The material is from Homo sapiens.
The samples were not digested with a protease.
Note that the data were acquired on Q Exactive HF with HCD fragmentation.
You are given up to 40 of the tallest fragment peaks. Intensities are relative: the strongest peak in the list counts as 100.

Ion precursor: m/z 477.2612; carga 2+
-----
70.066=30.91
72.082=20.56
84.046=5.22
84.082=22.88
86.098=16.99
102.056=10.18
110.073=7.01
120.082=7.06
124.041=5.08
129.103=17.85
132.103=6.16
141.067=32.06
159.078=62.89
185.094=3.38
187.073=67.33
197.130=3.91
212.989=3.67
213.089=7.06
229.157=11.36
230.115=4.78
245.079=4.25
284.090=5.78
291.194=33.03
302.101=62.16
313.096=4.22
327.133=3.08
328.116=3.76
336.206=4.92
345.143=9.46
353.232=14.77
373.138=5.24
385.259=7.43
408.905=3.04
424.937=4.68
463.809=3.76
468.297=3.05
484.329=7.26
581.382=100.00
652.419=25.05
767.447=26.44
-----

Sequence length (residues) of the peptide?
Residue count: 9.

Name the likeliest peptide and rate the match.
- GEDAPVRPL: 99%

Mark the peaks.
  581.382 y5
  187.073 b2
  159.078 a2
  302.101 b3
  291.194 y5^2
  70.066 imm(P)
  767.447 y7
  652.419 y6
  72.082 imm(V)
  86.098 imm(L/I)
  353.232 int(PVR)
  229.157 y2
  102.056 imm(E)
  345.143 a4
  385.259 y3
  484.329 y4
  132.103 y1
  284.090 b3-H2O
  373.138 b4
  84.046 imm(E-H2O)
  245.079 int(ED)
  197.130 int(PV)

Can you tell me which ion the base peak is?
The ion y5 gives the peak at m/z 581.382; it corresponds to the last 5 residues (PVRPL), charge 1+.

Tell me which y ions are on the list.
y1, y2, y3, y4, y5, y6 and y7.